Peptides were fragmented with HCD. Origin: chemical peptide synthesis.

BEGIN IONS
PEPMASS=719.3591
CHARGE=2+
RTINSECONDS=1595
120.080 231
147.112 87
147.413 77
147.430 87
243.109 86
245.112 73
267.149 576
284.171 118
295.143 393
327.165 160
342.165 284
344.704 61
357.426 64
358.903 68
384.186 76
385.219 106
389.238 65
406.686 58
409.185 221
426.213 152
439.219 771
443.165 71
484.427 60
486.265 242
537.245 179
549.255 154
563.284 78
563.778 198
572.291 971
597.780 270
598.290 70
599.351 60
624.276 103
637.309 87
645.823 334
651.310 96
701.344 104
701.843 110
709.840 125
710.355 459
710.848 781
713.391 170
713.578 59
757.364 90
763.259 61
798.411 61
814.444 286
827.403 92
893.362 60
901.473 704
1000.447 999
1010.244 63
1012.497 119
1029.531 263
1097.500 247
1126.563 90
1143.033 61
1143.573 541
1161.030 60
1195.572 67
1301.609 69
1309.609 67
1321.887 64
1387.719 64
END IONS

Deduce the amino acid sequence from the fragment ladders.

Precursor (2+) at m/z 719.3591: neutral mass 1436.704 Da.

y-ion ladder, read starting at the C-terminus, from H2O plus a proton (19.018):
y1 147.112: +128.094 = K
y2 284.171: +137.059 = H
y3 385.219: +101.048 = T
y4 486.265: +101.046 = T
y5 599.351: +113.086 = L/I
y6 713.391: +114.040 = N
y7 814.444: +101.053 = T
y8 901.473: +87.029 = S
y9 1029.531: +128.058 = Q
y10 1143.573: +114.042 = N
Step from the final y ion to the whole peptide (MH+): 294.14 = tentatively F + F

b ions: N-terminus first, starting mass one proton (1.007):
b2 295.143: +294.136 = tentatively F + F
b3 409.185: +114.042 = N
b4 537.245: +128.060 = Q
b5 624.276: +87.031 = S

Partial sequence: <gap 294.136>NQSTNLTTHK. Each L may be isoleucine.

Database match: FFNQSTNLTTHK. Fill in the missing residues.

294.136 Da is FF, whose residues add up to 294.137.
The whole peptide comes to 1436.705 Da, against 1436.704 measured.

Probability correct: 0.99
Ion assignments: immonium F (120.080), y_1 (147.112), internal-NQ (243.109), a_2 (267.149), y_2 (284.171), b_2 (295.143), y_3 (385.219), b_3 (409.185), y_4 (486.265), b_4 (537.245), y_10-H2O++ (563.284), y_10-NH3++ (563.778), y_10++ (572.291), y_5 (599.351), b_5 (624.276), y_11++ (645.823), parent-H2O++ (710.355), parent-NH3++ (710.848), y_6 (713.391), y_7 (814.444), y_8 (901.473), y_9-NH3 (1012.497), y_9 (1029.531), y_10 (1143.573)